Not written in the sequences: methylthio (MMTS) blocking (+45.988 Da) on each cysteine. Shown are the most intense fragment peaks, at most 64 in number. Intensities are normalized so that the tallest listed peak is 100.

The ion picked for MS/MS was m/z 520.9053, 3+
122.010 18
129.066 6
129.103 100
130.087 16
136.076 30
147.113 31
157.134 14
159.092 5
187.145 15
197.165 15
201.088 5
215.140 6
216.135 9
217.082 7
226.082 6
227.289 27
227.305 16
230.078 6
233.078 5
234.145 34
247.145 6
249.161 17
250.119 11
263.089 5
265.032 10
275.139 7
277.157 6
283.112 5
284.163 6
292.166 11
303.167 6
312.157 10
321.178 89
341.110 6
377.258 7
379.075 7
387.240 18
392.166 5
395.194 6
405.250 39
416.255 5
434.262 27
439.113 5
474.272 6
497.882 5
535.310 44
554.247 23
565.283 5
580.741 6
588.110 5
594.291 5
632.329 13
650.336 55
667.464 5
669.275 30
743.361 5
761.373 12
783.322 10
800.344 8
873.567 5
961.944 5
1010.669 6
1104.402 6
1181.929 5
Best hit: KYICDNQDTISSK - 0.99
PTMs: only the fixed ones
Explained intensity: 74%
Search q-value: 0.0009
Protein: Albumin (ALB, P02769)
Location: 285-297
Taxon: Bos taurus
Neutral mass: 1559.694 Da
Peptide ends: one end was not made by the enzyme
Order not shown by the fragments: K1-Y2
Explained peaks: 129.103: y1-H2O; 130.087: y1-NH3; 136.076: imm(Y); 147.113: y1; 187.145: internal TI-CO; 215.140: internal TI; 216.135: y2-H2O; 217.082: internal DT; 230.078: internal DN; 234.145: y2; 249.161: internal YI-CO; 263.089: internal IC; 265.032: internal CD; 275.139: b2-NH3; 277.157: internal YI; 292.166: b2; 303.167: y3-H2O; 321.178: y3; 377.258: a3; 379.075: internal CDN; 387.240: b3-H2O; 392.166: b6^2; 405.250: b3; 416.255: y4-H2O; 434.262: y4; 535.310: y5; 554.247: b4; 632.329: y6-H2O; 650.336: y6; 669.275: b5; 761.373: y7-NH3; 783.322: b6

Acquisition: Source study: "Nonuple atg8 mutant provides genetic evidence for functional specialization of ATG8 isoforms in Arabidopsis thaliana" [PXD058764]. Species: Arabidopsis thaliana. Recorded for this sample: strain: Col-0; material: seedlings, 7-day-old; extract: streptavidin pull-down of biotinylated proteins, on-bead trypsin digest. Enzyme: trypsin. The mass spectrometer used was Orbitrap Exploris 480, with HCD as the fragmentation method.